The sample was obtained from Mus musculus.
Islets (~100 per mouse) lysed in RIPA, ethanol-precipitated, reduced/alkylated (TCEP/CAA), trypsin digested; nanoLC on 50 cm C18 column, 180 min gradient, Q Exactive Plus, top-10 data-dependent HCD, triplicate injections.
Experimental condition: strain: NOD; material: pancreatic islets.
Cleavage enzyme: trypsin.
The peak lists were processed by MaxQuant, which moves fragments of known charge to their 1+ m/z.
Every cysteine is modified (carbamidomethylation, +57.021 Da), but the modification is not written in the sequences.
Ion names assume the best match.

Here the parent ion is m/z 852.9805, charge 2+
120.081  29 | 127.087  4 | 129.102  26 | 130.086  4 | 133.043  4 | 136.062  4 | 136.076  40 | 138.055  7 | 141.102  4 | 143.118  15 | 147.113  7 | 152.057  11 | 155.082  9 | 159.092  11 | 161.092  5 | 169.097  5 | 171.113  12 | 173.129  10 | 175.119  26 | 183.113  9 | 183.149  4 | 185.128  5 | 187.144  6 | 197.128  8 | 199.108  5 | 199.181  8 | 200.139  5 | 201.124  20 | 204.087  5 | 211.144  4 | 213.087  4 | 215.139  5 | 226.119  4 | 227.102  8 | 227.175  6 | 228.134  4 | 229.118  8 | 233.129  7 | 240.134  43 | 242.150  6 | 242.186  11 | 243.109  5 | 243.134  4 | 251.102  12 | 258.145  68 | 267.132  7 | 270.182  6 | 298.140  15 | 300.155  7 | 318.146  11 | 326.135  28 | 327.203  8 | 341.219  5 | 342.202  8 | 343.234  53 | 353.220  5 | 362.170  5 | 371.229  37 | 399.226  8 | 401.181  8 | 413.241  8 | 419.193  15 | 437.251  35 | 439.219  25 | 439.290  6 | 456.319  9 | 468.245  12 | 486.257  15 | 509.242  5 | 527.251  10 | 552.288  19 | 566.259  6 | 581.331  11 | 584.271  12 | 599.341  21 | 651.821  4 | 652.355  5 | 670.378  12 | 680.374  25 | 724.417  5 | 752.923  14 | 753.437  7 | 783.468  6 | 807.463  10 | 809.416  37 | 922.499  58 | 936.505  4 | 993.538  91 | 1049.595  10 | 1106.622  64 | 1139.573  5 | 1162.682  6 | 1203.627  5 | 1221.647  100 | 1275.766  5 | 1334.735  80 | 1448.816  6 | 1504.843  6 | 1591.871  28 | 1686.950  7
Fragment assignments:
ion	m/z
Imm-Y	136.076
int. GL-CO	143.118
int. GL	171.113
a2	173.129
y1	175.119
b2-H2O	183.113
int. LA	185.128
int. LL-CO	199.181
b2	201.124
int. LE-CO	215.139
int. LL	227.175
int. LD	229.118
b3-H2O	240.134
int. LE	243.134
b3	258.145
int. DLA	300.155
int. LLD	342.202
a4	343.234
b4-H2O	353.220
b4	371.229
int. GLLD	399.226
int. LDLA	413.241
y3	437.251
int. LEKD	486.257
b6-H2O	581.331
b6	599.341
y5	680.374
y12²⁺	724.417
y13²⁺	752.923
b8	783.468
y6	809.416
y7	922.499
y8	993.538
y9	1106.622
y10	1221.647
y11	1334.735
y13	1504.843
y14	1591.871
Peptide call: LSGLLDLALEKDYVR
Est. probability: 55%
Competing matches: VTGLLDLALEKDYVR - 45%
Neutral mass: 1703.946 Da